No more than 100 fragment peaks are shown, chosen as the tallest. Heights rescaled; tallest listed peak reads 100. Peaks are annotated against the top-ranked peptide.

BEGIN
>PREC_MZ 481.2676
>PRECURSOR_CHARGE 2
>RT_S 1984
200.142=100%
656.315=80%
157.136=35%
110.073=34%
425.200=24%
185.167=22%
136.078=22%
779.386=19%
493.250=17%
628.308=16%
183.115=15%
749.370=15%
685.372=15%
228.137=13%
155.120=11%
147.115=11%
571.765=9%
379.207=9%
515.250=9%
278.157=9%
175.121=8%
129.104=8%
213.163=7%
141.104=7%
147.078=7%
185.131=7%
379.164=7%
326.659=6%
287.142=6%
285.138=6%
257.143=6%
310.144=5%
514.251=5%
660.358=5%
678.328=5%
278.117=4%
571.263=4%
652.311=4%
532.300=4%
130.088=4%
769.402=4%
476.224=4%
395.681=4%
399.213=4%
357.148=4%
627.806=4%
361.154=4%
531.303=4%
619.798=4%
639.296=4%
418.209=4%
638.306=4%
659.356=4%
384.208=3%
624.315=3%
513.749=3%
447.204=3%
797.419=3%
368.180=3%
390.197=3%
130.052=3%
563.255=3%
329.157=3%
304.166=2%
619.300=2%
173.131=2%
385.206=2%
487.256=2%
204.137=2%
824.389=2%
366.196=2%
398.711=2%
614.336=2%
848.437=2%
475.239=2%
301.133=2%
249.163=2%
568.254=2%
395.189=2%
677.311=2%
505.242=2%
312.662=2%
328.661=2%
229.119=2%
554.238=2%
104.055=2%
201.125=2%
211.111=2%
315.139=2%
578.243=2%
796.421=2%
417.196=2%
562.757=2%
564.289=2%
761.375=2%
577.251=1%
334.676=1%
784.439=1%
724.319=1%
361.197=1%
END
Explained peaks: y1 +R (175.121); y2 +E (304.166); y4 +M[+15.9949]L (564.289); y5 +N (678.328); y6 +A (749.370); y7 +V (848.437); b2 +LV (213.163); y2-NH3 (287.142); y5-CH4SO (614.336); y6-CH4SO (685.372); y7-CH4SO (784.439); b7-H2O (769.402); a2 (185.167); immonium M (104.055)
Proposed peptide: LVANM[+15.9949]LER
ID confidence: 90%
Modified residues: oxidation on M5
Elemental formula: C40H72N12O13S
Theoretical neutral mass: 960.5063 Da
Mass error: +15.0 ppm
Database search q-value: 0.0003
Stretches of unproven order: M5-L6
Looks chimeric with: HFVMHYQ (2+), giving y1 (147.078); b2 (285.138); y2 (310.144); b3 (384.208); y3 (447.204); b4 (515.250); y4 (578.243); b5 (652.311); y5 (677.311); y6 (824.389)

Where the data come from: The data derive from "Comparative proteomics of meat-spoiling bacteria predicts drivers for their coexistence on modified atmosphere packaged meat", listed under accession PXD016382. The sample: material: bacterial cells; medium: meat simulation medium; time: exponential growth phase. Digestion of the proteins employed trypsin. Mass spectrometer: Q Exactive HF-X. Fragmentation method: HCD.